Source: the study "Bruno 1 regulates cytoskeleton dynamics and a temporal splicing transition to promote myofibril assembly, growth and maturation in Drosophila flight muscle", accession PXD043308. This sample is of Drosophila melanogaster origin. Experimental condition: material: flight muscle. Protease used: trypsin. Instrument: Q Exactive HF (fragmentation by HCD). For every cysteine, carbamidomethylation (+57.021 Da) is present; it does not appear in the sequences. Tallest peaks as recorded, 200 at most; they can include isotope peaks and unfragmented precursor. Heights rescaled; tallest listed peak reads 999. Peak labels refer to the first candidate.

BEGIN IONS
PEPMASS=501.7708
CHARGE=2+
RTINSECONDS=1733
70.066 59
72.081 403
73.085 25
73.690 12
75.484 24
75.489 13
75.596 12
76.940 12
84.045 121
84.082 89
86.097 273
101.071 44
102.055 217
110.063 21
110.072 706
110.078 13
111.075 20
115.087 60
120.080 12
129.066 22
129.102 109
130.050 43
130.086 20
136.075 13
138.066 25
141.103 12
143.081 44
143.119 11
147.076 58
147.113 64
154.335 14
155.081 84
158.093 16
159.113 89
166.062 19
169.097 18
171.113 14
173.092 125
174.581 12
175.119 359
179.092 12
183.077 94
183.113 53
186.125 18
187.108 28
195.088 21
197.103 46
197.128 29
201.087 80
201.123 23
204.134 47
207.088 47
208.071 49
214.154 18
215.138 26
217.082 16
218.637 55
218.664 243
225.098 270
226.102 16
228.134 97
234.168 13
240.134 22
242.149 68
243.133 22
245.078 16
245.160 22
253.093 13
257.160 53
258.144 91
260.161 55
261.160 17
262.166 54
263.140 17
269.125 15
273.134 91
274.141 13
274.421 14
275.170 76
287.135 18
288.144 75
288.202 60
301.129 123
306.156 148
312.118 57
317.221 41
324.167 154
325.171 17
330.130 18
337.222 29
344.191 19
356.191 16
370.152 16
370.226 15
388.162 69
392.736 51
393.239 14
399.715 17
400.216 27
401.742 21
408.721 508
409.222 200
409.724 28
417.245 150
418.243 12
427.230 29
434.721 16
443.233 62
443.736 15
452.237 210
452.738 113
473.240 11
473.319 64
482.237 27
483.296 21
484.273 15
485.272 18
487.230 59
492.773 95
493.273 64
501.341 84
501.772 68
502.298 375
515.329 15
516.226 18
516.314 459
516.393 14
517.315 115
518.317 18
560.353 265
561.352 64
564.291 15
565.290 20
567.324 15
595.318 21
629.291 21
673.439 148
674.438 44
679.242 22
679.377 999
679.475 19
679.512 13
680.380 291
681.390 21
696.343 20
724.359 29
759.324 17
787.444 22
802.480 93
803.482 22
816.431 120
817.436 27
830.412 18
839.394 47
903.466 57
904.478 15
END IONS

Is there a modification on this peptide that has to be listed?
No, nothing to report.

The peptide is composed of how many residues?
8 residues in total.

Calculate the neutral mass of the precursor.
That works out to 1001.527 Da: (m/z − 1.00728) × 2.

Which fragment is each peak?
mz,ion
175.119,y1
417.245,y3
516.314,y4
679.377,y5
816.431,y6
408.721,y6 2+
903.466,y7
452.237,y7 2+
187.108,b2
324.167,b3
487.230,b4
158.093,y1-NH3
287.135,y2-NH3
400.216,y3-NH3
399.715,y6-H2O 2+
443.233,y7-H2O 2+
169.097,b2-H2O
306.156,b3-H2O
159.113,a2
501.772,p 2+
197.103,internal SH-CO
207.088,internal SH-H2O
215.138,internal IE-CO
225.098,internal SH
243.133,internal IE
263.140,internal YV
273.134,internal HY-CO
301.129,internal HY
370.152,internal SHY-H2O
388.162,internal SHY
72.081,imm V
84.045,imm E-H2O
86.097,imm L/I
102.055,imm E
110.072,imm H
136.075,imm Y
73.085,imm V iso1
111.075,imm H iso1
226.102,internal SH iso1
325.171,b3 iso1
409.222,y6 2+ iso1
409.724,y6 2+ iso2
443.736,y7-H2O 2+ iso1
452.738,y7 2+ iso1
517.315,y4 iso1
518.317,y4 iso2
680.380,y5 iso1
817.436,y6 iso1

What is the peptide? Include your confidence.
VSHYVIER (0.99)